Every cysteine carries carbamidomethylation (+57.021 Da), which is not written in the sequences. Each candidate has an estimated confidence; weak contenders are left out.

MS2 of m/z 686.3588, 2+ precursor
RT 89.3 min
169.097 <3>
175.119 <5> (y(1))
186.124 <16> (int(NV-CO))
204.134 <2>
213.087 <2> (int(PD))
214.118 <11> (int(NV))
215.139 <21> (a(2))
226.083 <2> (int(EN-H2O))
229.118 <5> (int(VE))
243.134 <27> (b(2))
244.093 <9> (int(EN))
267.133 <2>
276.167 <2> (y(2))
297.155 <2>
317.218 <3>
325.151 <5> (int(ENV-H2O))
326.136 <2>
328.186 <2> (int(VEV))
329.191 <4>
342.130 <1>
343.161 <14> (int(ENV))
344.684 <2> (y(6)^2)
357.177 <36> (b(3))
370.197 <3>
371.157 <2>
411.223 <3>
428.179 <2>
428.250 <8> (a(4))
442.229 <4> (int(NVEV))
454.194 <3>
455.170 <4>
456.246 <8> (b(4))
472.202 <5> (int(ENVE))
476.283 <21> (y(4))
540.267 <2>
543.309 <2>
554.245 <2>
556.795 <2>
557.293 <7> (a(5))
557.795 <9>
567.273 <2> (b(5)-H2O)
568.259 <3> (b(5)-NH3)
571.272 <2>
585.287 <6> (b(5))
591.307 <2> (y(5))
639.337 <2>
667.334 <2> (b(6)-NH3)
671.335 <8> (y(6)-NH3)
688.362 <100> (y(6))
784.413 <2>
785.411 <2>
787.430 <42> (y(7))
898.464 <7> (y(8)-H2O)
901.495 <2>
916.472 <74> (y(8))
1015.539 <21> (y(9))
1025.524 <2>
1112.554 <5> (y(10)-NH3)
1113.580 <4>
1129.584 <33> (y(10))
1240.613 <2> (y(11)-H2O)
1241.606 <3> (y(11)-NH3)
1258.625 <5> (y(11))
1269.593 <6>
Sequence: IENVEVPDSLTR, very high, 99%
PTMs: none
Molecular formula: C58H98N16O22
Error: -0.8 ppm
Share of listed intensity explained: 87%
Cleavages seen: 10 of 11
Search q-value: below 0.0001
Protein match: CRISPR type III-B/RAMP module-associated protein Cmr5 (aq_384, O66705)
Taxon: Aquifex aeolicus
Precursor neutral mass: 1370.703 Da
Residues whose order the peaks leave open: S9-L10

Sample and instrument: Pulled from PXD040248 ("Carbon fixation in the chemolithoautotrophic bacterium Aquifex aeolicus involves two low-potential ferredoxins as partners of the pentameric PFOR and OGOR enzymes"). The sample was obtained from Aquifex aeolicus. Recorded for this sample: strain: VF5; material: cells; medium: SME mineral medium with thiosulfate under H2/CO2; time: late exponential phase; extract: total protein extract (5% SDS), S-Trap digestion. Cleaved with trypsin. These are HCD spectra acquired on Q Exactive.